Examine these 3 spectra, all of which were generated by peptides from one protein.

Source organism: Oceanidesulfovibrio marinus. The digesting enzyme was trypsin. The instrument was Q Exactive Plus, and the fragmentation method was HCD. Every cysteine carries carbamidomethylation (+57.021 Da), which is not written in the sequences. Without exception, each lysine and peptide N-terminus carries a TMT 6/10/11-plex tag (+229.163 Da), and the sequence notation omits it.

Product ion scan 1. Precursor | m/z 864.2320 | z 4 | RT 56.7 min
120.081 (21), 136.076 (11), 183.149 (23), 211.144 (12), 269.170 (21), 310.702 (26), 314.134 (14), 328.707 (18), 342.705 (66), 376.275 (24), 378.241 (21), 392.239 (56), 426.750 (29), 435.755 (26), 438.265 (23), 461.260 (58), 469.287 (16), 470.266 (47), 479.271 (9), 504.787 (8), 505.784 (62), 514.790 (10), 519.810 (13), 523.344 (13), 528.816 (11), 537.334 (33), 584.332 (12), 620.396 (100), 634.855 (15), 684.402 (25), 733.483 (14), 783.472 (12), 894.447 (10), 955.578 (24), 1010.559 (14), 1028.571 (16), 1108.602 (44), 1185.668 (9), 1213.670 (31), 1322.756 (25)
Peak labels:
- y1, 376.275
- y2, 523.344
- y3, 620.396
- y3^2+, 310.702
- y4, 733.483
- y9, 1322.756
- y17^2+, 1108.602
- y19^2+, 1213.670
- b2, 438.265
- b3, 537.334
- b3^2+, 269.170
- b4, 684.402
- b4^2+, 342.705
- b5, 783.472
- b5^2+, 392.239
- b6^2+, 435.755
- b7^2+, 479.271
- b8, 1028.571
- b8^2+, 514.790
- b6-H2O^2+, 426.750
- b7-H2O^2+, 470.266
- b8-H2O, 1010.559
- b8-H2O^2+, 505.784
- internal PL-CO, 183.149
- internal PL, 211.144
- internal PDT, 314.134
- imm. F, 120.081
- imm. Y, 136.076
Likeliest peptide: AHVFVSSAPLPAFQAIEHPDTLYLPFK
Chance of being right: 0.99

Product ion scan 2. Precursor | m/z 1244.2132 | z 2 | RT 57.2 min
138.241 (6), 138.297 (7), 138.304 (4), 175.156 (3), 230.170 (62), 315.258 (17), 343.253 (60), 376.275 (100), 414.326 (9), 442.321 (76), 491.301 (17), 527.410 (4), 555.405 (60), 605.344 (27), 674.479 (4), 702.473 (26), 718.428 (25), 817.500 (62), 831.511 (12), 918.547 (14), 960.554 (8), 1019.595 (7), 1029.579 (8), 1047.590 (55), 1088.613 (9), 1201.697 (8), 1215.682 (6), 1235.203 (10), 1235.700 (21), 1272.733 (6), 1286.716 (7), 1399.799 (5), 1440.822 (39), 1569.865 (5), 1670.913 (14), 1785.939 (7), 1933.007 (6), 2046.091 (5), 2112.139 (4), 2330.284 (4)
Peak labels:
- y1, 376.275
- y2, 491.301
- y3, 605.344
- y4, 718.428
- y5, 831.511
- y6, 960.554
- y7, 1088.613
- y8, 1201.697
- y9, 1272.733
- y11, 1440.822
- y12, 1569.865
- y13, 1670.913
- y14, 1785.939
- y15, 1933.007
- y16, 2046.091
- b1, 343.253
- b2, 442.321
- b3, 555.405
- b4, 702.473
- b5, 817.500
- b6, 918.547
- b7, 1047.590
- b9, 1215.682
- b10, 1286.716
- b11, 1399.799
- b17, 2112.139
- b7-H2O, 1029.579
- a1, 315.258
- a2, 414.326
- a3, 527.410
- a4, 674.479
- a7, 1019.595
- p-H2O^2+, 1235.203
- p-NH3^2+, 1235.700
- cleaved tag, 230.170
Likeliest peptide: LVLFDTEPAALQEILNDK
Chance of being right: 0.99

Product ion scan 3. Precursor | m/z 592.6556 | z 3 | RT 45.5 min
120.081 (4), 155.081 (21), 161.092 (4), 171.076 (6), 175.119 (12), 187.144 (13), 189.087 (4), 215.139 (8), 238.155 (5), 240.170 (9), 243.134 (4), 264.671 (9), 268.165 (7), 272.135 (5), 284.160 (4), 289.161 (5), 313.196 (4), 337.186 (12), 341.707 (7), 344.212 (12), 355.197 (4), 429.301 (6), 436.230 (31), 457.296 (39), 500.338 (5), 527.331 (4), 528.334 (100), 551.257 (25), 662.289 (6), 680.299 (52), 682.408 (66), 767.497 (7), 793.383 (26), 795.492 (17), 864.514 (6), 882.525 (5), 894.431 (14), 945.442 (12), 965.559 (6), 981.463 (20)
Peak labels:
- y1, 175.119
- y2, 289.161
- y3, 436.230
- y4, 551.257
- y5, 680.299
- y6, 793.383
- y7, 894.431
- y8, 981.463
- b1, 344.212
- b2, 457.296
- b3, 528.334
- b5, 682.408
- b6, 795.492
- b7, 882.525
- y2-NH3, 272.135
- y5-H2O, 662.289
- b7-H2O, 864.514
- b8-H2O, 965.559
- a2, 429.301
- a3, 500.338
- a6, 767.497
- internal PG, 155.081
- internal ST-CO, 161.092
- internal ST-H2O, 171.076
- internal TL-CO, 187.144
- internal ST, 189.087
- internal TL, 215.139
- internal LE, 243.134
- internal PGL, 268.165
- internal PGLS, 355.197
- imm. F, 120.081
Likeliest peptide: NLAPGLSTLEDFNR
Chance of being right: 0.99

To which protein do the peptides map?
Amino acid ABC transporter substrate-binding protein (DQK91_17565, A0A6P1ZCS0).

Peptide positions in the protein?
NLAPGLSTLEDFNR (140-153), LVLFDTEPAALQEILNDK (179-196), AHVFVSSAPLPAFQAIEHPDTLYLPFK (197-223).

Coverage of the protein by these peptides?
Coverage 21% (59/277 residues).